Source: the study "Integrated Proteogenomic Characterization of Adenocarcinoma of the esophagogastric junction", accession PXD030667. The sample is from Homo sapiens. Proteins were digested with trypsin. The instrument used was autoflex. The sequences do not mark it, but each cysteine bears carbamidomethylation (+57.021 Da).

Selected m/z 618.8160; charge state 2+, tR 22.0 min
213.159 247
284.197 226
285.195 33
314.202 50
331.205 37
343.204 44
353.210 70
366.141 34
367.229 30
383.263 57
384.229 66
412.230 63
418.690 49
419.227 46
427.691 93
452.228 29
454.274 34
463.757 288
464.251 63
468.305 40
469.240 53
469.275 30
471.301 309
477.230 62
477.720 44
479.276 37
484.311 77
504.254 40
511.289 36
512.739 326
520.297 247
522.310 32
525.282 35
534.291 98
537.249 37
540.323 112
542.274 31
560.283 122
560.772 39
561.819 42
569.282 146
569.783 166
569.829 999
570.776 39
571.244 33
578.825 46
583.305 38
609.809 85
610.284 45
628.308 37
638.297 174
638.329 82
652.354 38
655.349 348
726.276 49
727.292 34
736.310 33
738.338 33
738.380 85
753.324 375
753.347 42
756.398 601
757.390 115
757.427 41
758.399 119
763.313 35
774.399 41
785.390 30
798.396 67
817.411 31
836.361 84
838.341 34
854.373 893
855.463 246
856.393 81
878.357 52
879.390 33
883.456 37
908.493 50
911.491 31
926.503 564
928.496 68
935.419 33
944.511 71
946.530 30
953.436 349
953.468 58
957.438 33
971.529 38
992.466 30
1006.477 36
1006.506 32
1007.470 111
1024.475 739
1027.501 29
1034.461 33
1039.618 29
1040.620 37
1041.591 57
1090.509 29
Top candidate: VLAVTDS[Phospho]PARK 99%
Chemical formula: C50H90N15O19P
Share of listed intensity explained: 71%
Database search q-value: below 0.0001
Precursor neutral mass: 1235.617 Da
Fragment ions:
y4: 471.301
y5: 638.297
y6: 753.324
y7: 854.373
y7 2+: 427.691
y8: 953.436
y9: 1024.475
y9 2+: 512.739
y10 2+: 569.282
b2: 213.159
b3: 284.197
b4: 383.263
b5: 484.311
y4-NH3: 454.274
y5-H3PO4: 540.323
y6-H3PO4: 655.349
y7-H3PO4: 756.398
y7-H2O: 836.361
y8-H3PO4: 855.463
y8-H2O: 935.419
y9-H3PO4: 926.503
y9-H2O: 1006.477
y9-H3PO4 2+: 463.757
y10-H3PO4 2+: 520.297
y10-H2O 2+: 560.283
y10-NH3 2+: 560.772
b10-NH3 2+: 537.249
prec-H3PO4 2+: 569.829
prec-H2O 2+: 609.809
y10 2+ iso1: 569.783